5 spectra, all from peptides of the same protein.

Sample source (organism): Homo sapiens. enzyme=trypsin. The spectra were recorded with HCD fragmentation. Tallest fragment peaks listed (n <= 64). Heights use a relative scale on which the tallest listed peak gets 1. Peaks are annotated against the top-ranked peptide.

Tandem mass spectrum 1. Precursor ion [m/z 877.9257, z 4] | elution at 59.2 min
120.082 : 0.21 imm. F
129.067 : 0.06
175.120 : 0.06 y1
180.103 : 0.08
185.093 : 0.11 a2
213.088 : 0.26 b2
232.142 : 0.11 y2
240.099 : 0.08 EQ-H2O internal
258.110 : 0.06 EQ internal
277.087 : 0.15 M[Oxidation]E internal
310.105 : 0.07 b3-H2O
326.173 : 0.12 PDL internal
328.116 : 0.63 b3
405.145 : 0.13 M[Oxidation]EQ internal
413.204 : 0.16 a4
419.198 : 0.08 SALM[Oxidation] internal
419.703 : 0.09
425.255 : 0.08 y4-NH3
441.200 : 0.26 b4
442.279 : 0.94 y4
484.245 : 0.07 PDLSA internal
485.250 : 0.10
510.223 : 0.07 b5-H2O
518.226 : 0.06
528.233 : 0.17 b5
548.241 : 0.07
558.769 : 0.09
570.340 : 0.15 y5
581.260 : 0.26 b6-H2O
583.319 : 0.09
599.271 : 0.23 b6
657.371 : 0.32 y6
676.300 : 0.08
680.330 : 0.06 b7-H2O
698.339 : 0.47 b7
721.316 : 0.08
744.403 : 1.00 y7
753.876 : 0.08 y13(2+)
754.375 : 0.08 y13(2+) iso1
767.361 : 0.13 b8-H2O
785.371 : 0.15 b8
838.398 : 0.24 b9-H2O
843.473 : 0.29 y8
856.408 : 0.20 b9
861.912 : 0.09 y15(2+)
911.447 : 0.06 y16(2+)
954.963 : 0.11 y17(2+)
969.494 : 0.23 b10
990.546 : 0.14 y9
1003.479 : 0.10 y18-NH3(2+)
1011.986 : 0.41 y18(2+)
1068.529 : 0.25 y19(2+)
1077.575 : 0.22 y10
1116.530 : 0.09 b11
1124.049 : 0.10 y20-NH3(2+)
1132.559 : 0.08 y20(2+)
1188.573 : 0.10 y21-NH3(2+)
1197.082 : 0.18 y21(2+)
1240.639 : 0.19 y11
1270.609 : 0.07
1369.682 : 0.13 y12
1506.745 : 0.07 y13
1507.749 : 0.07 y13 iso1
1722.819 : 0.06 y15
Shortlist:
1. DPDLSAVSALM[Oxidation]EQINSVSEHEYSFVSSQPLGR - good
2. PDDLSAVSALM[Oxidation]EQINSVSEHEYSFVSSQPLGR - speculative
The order of two neighbouring residues is in doubt.

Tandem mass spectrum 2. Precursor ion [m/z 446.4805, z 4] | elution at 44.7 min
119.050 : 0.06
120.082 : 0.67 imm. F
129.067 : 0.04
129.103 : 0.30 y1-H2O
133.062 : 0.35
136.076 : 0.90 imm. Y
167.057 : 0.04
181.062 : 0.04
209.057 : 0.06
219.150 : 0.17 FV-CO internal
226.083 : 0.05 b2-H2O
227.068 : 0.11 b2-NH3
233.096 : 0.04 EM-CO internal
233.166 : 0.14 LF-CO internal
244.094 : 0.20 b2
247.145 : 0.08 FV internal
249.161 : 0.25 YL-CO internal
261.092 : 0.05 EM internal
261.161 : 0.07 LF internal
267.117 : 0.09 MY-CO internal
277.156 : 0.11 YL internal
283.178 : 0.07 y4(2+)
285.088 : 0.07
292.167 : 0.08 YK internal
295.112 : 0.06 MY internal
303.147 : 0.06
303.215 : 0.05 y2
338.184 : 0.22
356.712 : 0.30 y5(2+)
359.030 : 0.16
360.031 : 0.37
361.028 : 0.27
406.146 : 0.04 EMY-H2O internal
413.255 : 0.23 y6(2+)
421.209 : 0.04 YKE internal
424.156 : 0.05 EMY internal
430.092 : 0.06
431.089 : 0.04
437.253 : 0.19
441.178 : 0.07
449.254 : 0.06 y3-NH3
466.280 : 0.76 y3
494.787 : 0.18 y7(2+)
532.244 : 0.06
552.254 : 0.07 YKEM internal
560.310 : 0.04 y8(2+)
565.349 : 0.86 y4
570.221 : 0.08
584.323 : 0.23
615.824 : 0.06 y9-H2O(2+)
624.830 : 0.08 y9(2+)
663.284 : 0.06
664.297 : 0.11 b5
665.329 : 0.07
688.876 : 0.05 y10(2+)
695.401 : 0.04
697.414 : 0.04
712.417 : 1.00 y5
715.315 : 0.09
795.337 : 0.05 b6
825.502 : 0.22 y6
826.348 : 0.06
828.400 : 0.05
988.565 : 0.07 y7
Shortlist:
1. DQYKEMYLFVYRK - firm

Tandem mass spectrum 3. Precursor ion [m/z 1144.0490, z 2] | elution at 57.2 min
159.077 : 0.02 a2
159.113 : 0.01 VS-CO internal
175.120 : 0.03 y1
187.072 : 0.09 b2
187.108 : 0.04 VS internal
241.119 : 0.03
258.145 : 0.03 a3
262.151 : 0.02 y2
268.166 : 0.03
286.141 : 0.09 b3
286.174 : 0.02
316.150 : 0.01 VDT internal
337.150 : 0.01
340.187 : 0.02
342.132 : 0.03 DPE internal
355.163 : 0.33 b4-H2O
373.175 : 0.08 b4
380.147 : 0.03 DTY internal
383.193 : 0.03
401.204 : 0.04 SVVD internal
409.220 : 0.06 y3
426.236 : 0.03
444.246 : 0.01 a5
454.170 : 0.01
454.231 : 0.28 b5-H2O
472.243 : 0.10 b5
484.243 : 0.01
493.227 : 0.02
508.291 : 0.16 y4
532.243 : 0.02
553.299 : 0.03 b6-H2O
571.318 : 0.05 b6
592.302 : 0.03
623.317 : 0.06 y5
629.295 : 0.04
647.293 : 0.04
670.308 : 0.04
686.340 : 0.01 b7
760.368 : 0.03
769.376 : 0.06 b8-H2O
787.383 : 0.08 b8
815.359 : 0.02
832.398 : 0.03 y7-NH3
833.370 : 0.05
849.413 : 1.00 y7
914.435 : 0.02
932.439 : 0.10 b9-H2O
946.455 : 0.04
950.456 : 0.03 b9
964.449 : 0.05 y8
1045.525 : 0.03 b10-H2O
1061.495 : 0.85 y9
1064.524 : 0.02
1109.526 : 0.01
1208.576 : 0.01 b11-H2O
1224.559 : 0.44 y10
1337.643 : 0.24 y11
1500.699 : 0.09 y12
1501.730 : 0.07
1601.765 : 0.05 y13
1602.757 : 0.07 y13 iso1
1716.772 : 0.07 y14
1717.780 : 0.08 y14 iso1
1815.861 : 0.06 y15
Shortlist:
1. DAVSVVDTYLYPDPEDVFSR - firm

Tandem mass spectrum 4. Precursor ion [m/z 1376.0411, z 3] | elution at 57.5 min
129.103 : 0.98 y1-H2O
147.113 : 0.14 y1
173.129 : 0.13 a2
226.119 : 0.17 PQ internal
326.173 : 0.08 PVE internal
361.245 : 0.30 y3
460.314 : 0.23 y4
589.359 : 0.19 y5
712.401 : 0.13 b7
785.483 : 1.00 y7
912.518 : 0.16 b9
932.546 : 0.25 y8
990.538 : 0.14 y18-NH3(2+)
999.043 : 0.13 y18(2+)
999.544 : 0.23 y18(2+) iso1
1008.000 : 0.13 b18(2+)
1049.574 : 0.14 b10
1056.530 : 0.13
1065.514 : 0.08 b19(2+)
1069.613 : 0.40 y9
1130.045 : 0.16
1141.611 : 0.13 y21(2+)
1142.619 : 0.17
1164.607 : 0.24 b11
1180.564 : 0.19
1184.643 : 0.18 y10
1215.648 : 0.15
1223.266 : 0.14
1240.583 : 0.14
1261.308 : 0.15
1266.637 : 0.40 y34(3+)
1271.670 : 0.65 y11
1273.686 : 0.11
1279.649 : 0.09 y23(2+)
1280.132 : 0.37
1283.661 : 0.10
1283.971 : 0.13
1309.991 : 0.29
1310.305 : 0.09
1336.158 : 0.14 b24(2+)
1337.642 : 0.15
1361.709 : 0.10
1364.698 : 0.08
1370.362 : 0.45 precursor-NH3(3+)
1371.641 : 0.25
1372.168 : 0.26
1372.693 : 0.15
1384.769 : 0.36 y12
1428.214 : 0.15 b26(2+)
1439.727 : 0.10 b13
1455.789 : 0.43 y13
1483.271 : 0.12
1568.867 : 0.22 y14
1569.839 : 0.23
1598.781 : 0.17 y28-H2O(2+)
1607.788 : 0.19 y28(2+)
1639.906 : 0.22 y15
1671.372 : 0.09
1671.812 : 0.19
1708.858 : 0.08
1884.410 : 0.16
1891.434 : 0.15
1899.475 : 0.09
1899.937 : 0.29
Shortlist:
1. SLKPQSATVHDFQEEFGLDQTQALAISDHFPVEVTLK - firm

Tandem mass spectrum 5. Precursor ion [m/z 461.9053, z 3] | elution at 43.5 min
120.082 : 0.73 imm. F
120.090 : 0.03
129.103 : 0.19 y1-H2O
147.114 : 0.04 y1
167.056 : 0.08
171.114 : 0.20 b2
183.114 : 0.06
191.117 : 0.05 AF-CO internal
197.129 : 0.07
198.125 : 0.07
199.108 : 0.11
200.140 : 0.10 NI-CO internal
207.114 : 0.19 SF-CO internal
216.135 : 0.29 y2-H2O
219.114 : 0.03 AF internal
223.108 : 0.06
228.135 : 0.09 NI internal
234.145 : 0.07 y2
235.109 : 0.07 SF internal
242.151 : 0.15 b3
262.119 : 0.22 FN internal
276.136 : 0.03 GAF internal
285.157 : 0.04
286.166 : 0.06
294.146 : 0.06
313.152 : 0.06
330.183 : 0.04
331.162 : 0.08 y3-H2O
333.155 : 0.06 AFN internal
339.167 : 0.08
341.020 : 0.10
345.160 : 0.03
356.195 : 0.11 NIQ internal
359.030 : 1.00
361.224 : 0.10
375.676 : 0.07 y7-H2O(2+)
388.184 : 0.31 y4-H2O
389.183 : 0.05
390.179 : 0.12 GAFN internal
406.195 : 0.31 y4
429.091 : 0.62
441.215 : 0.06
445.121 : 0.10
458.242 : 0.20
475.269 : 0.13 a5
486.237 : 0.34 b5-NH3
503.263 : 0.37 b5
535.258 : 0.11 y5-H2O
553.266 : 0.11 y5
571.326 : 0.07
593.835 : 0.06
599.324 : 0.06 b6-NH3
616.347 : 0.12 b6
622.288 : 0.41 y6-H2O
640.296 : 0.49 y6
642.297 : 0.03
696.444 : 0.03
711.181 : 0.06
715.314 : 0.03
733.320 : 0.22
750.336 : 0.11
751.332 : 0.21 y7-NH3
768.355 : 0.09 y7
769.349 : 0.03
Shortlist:
1. IGAFNIQSFGDSK - firm

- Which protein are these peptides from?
  Deoxyribonuclease-1-like 2 (DNASE1L2, Q92874).

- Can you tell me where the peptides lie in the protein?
  IGAFNIQSFGDSK (24-36), DPDLSAVSALMEQINSVSEHEYSFVSSQPLGR (63-94), DQYKEMYLFVYRK (95-107), DAVSVVDTYLYPDPEDVFSR (108-127), SLKPQSATVHDFQEEFGLDQTQALAISDHFPVEVTLK (260-296).

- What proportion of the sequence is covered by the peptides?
  They account for 115 of the protein's 299 residues (38%).